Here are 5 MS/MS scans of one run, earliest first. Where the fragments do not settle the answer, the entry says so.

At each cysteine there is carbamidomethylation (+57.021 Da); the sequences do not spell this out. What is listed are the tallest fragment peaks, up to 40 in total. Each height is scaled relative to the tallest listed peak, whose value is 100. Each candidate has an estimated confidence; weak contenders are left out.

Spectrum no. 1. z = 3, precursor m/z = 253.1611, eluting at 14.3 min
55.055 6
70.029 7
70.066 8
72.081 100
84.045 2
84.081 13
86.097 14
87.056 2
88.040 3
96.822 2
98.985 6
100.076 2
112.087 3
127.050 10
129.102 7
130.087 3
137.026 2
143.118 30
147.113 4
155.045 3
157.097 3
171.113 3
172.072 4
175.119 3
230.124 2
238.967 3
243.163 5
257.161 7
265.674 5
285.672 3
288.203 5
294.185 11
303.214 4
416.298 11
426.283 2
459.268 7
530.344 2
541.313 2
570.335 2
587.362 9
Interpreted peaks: 147.113 (y1+ +K); 303.214 (y2+ +R); 416.298 (y3+ +L); 530.344 (y4+ +N); 265.674 (y4++); 587.362 (y5+ +G); 294.185 (y5++); 171.113 (b2+ +AV); 129.102 (y1-H2O+); 130.087 (y1-NH3+); 257.161 (y4-NH3++); 570.335 (y5-NH3+); 285.672 (y5-NH3++); 143.118 (a2+); 157.097 (internal-VG); 172.072 (internal-GN); 72.081 (imm. V); 84.081 (imm. K-NH3); 86.097 (imm. L/I); 87.056 (imm. N); 112.087 (imm. R-NH3)
Match: AVGNLRK, probability 98%
Backbone bonds with an ion: 5 of 6
Protein match: Serotransferrin (TF, P02787)

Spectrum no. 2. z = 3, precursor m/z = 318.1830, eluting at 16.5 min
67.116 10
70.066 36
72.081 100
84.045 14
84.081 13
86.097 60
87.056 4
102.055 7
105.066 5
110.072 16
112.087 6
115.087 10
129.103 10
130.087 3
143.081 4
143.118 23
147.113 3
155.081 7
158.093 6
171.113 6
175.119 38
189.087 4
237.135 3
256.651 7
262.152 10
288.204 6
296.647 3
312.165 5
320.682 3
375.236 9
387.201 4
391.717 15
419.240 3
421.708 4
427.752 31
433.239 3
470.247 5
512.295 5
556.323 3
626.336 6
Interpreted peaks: 175.119 (y1+ +R); 387.201 (y3+ +PD); 320.682 (y5++ +PR); 391.717 (y7++ +AA); 171.113 (b2+ +AV); 158.093 (y1-NH3+); 312.165 (y5-NH3++); 143.118 (a2+); 115.087 (internal-AA-CO); 143.081 (internal-AA); 70.066 (imm. P); 72.081 (imm. V); 112.087 (imm. R-NH3)
Match: AVAAPRPDR, probability 40%

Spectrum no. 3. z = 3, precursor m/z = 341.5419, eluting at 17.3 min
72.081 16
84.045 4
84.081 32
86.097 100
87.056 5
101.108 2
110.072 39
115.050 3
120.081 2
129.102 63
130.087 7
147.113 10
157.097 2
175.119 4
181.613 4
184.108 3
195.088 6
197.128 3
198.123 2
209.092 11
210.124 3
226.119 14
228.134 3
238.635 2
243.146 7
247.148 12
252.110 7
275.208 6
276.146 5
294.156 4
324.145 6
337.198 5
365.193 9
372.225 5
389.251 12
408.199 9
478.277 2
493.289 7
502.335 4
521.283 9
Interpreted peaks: 147.113 (y1+ +K); 521.283 (y5+); 389.251 (b3+ +KLF); 502.335 (b4+ +I); 129.102 (y1-H2O+); 130.087 (y1-NH3+); 372.225 (b3-NH3+); 101.108 (a1+); 72.081 (imm. V); 84.081 (imm. K-NH3); 86.097 (imm. L/I); 120.081 (imm. F)
Match: KLFIGMVSK, probability 40%; NLHIRELK, probability 15%
Another sequence also explains some of the peaks.

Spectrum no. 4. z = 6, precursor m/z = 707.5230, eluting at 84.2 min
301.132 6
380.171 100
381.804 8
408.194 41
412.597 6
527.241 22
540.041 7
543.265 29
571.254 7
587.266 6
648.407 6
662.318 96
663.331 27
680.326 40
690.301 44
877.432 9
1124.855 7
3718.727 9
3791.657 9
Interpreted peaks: no assignments
Match: no peptide assigned

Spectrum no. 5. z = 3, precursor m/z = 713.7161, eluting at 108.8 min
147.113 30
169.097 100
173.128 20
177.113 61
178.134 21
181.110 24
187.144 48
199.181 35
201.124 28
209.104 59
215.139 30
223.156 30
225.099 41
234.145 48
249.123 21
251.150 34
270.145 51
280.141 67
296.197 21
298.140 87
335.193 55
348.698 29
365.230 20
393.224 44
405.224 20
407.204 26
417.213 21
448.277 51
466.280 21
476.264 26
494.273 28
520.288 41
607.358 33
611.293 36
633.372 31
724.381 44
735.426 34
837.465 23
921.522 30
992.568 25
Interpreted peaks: no assignments
Match: no reliable match

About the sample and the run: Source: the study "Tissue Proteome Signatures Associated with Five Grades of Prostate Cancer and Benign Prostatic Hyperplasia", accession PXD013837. Organism of origin: Homo sapiens. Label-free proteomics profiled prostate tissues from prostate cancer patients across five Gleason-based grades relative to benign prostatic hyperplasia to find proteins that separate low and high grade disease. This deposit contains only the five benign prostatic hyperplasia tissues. Experimental condition: material: prostate tissue; clinical group: benign prostatic hyperplasia. Proteolysis: trypsin. Fragmentation was carried out by HCD, with Q Exactive as the instrument.